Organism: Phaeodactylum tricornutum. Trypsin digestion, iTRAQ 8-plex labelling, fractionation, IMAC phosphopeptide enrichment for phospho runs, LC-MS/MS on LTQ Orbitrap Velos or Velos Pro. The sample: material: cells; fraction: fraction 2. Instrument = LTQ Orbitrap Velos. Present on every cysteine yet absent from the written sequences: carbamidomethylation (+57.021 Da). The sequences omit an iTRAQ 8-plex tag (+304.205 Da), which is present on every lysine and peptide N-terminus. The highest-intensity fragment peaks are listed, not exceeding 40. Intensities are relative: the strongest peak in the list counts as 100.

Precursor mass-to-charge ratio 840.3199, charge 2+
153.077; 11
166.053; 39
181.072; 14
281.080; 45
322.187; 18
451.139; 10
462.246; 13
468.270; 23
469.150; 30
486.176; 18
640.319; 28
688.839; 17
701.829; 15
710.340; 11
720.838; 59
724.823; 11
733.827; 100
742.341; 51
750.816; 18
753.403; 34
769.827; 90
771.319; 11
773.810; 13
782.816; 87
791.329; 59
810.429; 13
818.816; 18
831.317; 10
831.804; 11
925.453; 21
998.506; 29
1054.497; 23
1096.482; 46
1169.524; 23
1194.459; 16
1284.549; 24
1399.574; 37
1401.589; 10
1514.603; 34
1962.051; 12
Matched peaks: 166.053 -> y1 +M(+15.99), 281.080 -> y2 +D, 468.270 -> b1 +Y, 640.319 -> b3 +GD, 753.403 -> b4 +I, 810.429 -> b5 +G, 925.453 -> b6 +D, 1054.497 -> b7 +E, 1169.524 -> b8 +D, 1284.549 -> b9 +D, 1399.574 -> b10 +D, 1514.603 -> b11 +D, 831.317 -> p-H2O++, 831.804 -> p-NH3++
Best candidate: YGDIGDEDDDDM(+15.99)
Conf.: 0.90
Chemical formula: C60[13C]7H98N15[15N]O32S
Calculated mass: 1678.6459 Da